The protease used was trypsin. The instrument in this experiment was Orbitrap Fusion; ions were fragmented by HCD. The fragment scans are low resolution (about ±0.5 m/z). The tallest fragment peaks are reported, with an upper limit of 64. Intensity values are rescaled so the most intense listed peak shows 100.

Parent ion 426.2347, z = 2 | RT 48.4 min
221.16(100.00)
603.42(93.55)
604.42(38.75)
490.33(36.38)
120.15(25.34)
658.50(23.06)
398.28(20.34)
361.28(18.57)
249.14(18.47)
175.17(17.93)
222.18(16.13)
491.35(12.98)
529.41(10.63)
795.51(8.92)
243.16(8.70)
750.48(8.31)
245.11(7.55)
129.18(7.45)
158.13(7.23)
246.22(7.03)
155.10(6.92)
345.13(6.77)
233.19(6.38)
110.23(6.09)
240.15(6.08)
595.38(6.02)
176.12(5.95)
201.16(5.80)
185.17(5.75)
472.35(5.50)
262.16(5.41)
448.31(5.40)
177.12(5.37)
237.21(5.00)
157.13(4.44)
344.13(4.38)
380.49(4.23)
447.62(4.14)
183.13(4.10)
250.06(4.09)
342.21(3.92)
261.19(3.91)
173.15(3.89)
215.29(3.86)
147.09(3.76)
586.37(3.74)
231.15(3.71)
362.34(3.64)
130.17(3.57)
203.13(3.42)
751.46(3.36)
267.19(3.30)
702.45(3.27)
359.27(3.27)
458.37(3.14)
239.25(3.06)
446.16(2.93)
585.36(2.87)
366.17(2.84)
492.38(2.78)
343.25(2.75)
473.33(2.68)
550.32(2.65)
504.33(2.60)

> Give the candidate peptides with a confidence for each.
TFLEVSR
Probability correct: 99%

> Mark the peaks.
y1 = 175.17; y2 = 262.16; y3 = 361.28; y4 = 490.33; y5 = 603.42; y6 = 750.48; b2 = 249.14; b4 = 491.35; y1-H2O = 157.13; y1-NH3 = 158.13; y4-H2O = 472.35; y5-H2O = 585.36; y5-NH3 = 586.37; b2-H2O = 231.15; a2 = 221.16; F immonium = 120.15; b4+i = 492.38; y5+i = 604.42; y6+i = 751.46

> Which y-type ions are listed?
y1, y2, y3, y4, y5 and y6.

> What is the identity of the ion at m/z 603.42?
The ion y5 gives the peak at m/z 603.42; it corresponds to the last 5 residues (LEVSR), charge 1+.